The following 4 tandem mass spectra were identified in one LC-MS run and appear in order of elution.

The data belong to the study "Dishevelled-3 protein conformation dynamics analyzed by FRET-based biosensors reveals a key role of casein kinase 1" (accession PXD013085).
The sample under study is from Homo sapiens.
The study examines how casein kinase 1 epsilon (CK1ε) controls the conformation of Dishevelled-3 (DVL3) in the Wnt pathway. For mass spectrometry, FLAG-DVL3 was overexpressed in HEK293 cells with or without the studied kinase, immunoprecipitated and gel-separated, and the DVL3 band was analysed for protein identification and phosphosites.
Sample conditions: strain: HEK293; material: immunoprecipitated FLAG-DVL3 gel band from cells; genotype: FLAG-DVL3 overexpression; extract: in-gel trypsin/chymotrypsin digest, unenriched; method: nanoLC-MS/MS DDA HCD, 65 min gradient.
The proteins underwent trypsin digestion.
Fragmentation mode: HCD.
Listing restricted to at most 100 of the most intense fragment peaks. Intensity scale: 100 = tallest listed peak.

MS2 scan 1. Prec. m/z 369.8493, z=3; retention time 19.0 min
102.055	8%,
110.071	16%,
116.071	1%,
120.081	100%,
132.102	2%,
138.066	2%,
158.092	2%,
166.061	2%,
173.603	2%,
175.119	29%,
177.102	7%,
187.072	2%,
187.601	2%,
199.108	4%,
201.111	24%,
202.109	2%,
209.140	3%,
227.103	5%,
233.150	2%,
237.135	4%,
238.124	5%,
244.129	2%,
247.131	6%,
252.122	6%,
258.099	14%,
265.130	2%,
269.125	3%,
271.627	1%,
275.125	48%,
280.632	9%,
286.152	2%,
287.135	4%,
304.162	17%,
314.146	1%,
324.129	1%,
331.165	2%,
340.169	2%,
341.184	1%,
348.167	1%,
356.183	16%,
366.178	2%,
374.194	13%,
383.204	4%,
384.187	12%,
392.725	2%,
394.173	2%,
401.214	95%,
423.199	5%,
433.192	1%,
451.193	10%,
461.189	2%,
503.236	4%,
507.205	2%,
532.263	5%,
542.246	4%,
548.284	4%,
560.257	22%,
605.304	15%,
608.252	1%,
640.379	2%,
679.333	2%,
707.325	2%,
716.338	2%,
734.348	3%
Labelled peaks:
102.055  immonium E
110.071  immonium H
120.081  immonium F
138.066  b2++
158.092  y1-NH3
175.119  y1
187.072  int EG
187.601  b3++
199.108  int PE-CO
201.111  y3++
209.140  int HV-CO
227.103  int PE
237.135  int HV
247.131  a2
252.122  b4++
271.627  b5-H2O++
275.125  b2
280.632  b5++
286.152  y2-H2O
287.135  y2-NH3
304.162  y2
348.167  int HVE-H2O
356.183  b3-H2O
366.178  int HVE
374.194  b3
383.204  y3-H2O
384.187  y3-NH3
401.214  y3
423.199  int HVEG
503.236  b4
532.263  a5
542.246  b5-H2O
548.284  y4
560.257  b5
605.304  y5
679.333  a6
707.325  b6
716.338  y6-H2O
734.348  y6
Leading candidate: HHVEGFPER
Probability: 0.99
Chemical formula: C49H70N16O14 | Source protein: Segment polarity protein dishevelled homolog DVL-2 (DVL2, O14641) | Organism: Homo sapiens

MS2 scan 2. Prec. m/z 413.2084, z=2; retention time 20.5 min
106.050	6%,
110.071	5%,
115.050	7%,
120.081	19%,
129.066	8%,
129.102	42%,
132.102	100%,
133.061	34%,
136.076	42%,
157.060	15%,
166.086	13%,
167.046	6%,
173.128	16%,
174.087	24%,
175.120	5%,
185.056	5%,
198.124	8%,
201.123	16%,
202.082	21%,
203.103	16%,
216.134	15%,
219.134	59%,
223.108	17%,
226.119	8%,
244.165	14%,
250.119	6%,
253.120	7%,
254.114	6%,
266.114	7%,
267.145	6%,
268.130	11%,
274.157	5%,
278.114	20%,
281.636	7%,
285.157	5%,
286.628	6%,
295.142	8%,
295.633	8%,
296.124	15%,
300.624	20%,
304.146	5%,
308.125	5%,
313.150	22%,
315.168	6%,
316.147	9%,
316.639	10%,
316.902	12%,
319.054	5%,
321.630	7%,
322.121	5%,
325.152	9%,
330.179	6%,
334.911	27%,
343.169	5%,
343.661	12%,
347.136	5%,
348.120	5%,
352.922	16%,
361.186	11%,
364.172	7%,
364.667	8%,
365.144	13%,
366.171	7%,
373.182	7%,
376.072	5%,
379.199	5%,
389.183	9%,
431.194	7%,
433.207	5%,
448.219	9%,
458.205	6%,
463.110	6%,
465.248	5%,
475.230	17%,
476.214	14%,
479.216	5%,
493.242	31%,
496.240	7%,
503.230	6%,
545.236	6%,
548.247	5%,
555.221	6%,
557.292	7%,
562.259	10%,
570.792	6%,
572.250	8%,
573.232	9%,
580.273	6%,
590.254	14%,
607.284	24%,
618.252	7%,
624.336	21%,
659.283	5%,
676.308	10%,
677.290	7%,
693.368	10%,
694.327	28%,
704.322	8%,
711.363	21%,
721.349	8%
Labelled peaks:
132.102  y1
136.076  immonium Y
174.087  a2
185.056  b2-NH3
198.124  int SK-H2O
201.123  y2-H2O
202.082  b2
216.134  int SK
219.134  y2
250.119  int YN-CO
278.114  int YN
295.142  b5-H2O++
295.633  b5-NH3++
304.146  b5++
313.150  b3-NH3
315.168  y3-H2O
316.147  y3-NH3
330.179  b3
347.136  int YNS-H2O
361.186  int SKY-H2O
365.144  int YNS
379.199  int SKY
465.248  a4
475.230  b4-H2O
476.214  b4-NH3
479.216  y4-NH3
493.242  b4
496.240  y4
590.254  b5-NH3
607.284  b5
624.336  y5
676.308  b6-H2O
677.290  b6-NH3
711.363  y6
Leading candidate: NSKYNSL
Probability: 0.99
Chemical formula: C35H56N10O13 | Source protein: Chymotrypsinogen A (P00766) | Organism: Bos taurus

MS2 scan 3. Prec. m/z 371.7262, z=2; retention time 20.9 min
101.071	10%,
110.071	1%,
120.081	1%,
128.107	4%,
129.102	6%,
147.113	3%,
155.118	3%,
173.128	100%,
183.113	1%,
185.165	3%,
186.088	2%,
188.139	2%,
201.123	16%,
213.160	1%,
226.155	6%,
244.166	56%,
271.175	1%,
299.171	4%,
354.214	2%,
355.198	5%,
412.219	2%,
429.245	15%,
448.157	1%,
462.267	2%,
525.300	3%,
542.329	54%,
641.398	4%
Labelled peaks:
101.071  immonium Q
129.102  y1-H2O
147.113  y1
173.128  a2
183.113  b2-H2O
185.165  int VL-CO
186.088  int GQ
201.123  b2
213.160  int VL
226.155  y2-H2O
244.166  y2
299.171  int LGQ
354.214  y3-H2O
355.198  y3-NH3
412.219  y4-NH3
429.245  y4
525.300  y5-NH3
542.329  y5
641.398  y6
Leading candidate: TVLGQPK
Probability: 0.99
Chemical formula: C33H59N9O10

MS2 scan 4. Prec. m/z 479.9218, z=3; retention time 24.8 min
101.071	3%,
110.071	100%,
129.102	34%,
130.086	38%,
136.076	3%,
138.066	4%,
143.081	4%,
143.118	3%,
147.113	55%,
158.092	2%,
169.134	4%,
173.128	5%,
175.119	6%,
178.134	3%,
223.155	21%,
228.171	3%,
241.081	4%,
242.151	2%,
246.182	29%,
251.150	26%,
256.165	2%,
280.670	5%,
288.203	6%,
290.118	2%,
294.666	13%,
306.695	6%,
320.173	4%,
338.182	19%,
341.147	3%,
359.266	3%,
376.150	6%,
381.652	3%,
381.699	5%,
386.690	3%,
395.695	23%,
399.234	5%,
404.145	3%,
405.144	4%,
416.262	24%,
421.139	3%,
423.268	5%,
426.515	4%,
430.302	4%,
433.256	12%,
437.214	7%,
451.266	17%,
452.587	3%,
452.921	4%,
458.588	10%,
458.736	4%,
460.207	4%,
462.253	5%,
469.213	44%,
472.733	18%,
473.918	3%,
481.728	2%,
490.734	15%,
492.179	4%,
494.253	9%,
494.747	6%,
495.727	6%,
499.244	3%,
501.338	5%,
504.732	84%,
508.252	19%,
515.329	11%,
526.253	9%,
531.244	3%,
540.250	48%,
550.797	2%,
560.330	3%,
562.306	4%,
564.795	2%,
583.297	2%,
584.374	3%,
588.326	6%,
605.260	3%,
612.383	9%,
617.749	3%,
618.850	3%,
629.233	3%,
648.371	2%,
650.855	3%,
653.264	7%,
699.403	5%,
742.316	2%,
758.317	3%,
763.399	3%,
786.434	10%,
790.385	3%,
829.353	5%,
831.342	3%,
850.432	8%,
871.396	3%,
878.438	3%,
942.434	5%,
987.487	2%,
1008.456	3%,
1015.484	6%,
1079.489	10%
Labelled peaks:
110.071  immonium H
129.102  y1-H2O
130.086  y1-NH3
143.081  int AA
147.113  y1
223.155  a2
228.171  y2-H2O
246.182  y2
251.150  b2
256.165  int AAI
290.118  int M[Oxidation]AA
294.666  b5++
320.173  b3-H2O
338.182  b3
359.266  y3
386.690  b7-H2O++
395.695  b7++
405.144  int DM[Oxidation]AA
421.139  int SDM[Oxidation]A
430.302  y4
433.256  b4-H2O
451.266  b4
458.588  precursor-CH4SO+++
460.207  b8-H2O++
462.253  y9-CH4SO++
469.213  b8++
473.918  precursor-H2O+++
494.253  y9++
495.727  b9-H2O++
501.338  y5
504.732  b9++
531.244  b10-H2O++
540.250  b10++
550.797  y10++
560.330  a5
584.374  y6-CH4SO
588.326  b5
618.850  y12-CH4SO++
648.371  y6
650.855  y12++
699.403  y7-CH4SO
763.399  y7
786.434  y8-CH4SO
790.385  b7
850.432  y8
987.487  y9
1008.456  b9
1079.489  b10
Leading candidate: HLSIHSDM[Oxidation]AAIVK
Probability: 0.99
Chemical formula: C62H104N18O19S | Source protein: Segment polarity protein dishevelled homolog DVL-3 (DVL3, Q92997) | Organism: Homo sapiens